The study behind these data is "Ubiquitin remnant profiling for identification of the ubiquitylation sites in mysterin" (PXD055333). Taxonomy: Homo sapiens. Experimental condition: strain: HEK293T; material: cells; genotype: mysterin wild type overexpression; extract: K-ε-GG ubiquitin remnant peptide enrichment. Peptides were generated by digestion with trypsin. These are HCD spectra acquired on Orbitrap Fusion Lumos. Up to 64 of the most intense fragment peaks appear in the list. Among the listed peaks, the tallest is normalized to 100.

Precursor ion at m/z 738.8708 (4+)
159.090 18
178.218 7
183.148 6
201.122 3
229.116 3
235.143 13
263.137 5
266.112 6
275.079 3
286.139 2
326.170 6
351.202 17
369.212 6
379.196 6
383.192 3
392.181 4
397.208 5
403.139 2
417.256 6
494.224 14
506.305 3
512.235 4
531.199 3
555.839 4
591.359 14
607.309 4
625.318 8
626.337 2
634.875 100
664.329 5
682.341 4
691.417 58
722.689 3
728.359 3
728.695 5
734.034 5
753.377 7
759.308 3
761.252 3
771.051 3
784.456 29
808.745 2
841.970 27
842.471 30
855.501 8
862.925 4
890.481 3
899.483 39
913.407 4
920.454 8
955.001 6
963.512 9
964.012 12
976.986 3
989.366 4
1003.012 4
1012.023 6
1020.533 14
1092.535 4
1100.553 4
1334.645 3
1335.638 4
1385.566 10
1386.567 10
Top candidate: EGPIDLGAC(cam)NQDDWISAVRPVIEK(gg)R
Match confidence: 99%
Alternatives: none
Modifications: carbamidomethylation on C9 and a diglycine remnant of ubiquitin on K24; Molecular formula: C126H202N38O42S; Calculated mass: 2951.4560 Da; Intensity explained: 82%; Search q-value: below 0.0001; Protein's organism: Homo sapiens
Peak identities: {"159.090": "Imm-W", "201.122": "internal-IS", "229.116": "internal-ID", "266.112": "b3-H2O", "275.079": "internal-C(cam)N", "286.139": "internal-DLG", "326.170": "internal-PID", "369.212": "a4", "379.196": "b4-H2O", "383.192": "internal-GPID", "397.208": "b4", "403.139": "internal-C(cam)NQ", "417.256": "y2", "494.224": "b5-H2O", "506.305": "y7^2", "512.235": "b5", "555.839": "y8^2", "591.359": "y9^2", "607.309": "b6-H2O", "625.318": "b6", "634.875": "y10^2", "664.329": "b7-H2O", "682.341": "b7", "691.417": "y11^2", "734.034": "y17^3", "753.377": "b8", "784.456": "y12^2", "841.970": "y13^2", "842.471": "y13^2 iso1", "855.501": "y6", "890.481": "y14-H2O^2", "899.483": "y14^2", "913.407": "b9", "955.001": "y15-NH3^2", "963.512": "y15^2", "964.012": "y15^2 iso1", "1012.023": "y16-NH3^2", "1020.533": "y16^2", "1100.553": "y17^2", "1385.566": "b13", "1386.567": "b13 iso1"}